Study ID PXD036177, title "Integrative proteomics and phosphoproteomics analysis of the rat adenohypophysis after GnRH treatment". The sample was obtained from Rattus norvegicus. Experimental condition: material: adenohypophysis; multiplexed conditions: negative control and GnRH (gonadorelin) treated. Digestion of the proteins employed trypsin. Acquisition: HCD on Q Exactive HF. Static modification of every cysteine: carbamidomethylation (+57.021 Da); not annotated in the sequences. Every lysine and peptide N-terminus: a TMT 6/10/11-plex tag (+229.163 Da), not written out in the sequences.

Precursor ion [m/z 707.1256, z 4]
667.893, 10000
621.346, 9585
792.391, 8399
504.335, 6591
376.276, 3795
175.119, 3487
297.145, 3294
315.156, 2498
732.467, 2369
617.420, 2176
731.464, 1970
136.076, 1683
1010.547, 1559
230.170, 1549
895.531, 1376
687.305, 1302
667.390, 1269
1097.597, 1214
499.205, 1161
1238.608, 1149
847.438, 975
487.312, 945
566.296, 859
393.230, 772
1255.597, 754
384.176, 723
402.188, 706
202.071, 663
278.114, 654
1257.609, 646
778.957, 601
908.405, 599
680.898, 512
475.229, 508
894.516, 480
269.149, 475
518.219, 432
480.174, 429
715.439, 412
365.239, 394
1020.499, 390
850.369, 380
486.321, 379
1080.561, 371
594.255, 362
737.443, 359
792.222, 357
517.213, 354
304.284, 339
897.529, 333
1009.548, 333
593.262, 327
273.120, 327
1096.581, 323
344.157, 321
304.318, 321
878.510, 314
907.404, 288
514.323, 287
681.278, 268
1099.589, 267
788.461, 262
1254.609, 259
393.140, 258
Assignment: LKPDSPYTITVSSQYPDGEGGR [high, 90%]
Elemental formula: C119[13C]8H199N29[15N]2O41
Calculated monoisotopic mass: 2824.4649 Da
Precursor error: +3.0 ppm
Backbone bonds with an ion: 6 of 21
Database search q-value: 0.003
Taxon: Rattus norvegicus
Stretches of unproven order: L1-T8, T10-Q14, P16-D17, G18-G21
Assigned peaks: y(1) at 175.12, immonium Y at 136.08, whole tag at 230.17, y(7) at 687.31, b(10)-H2O++ at 778.96, b(8)++ at 680.90, y(5) at 475.23, y(8) at 850.37, b(9)++ at 737.44, y(7)++ at 344.16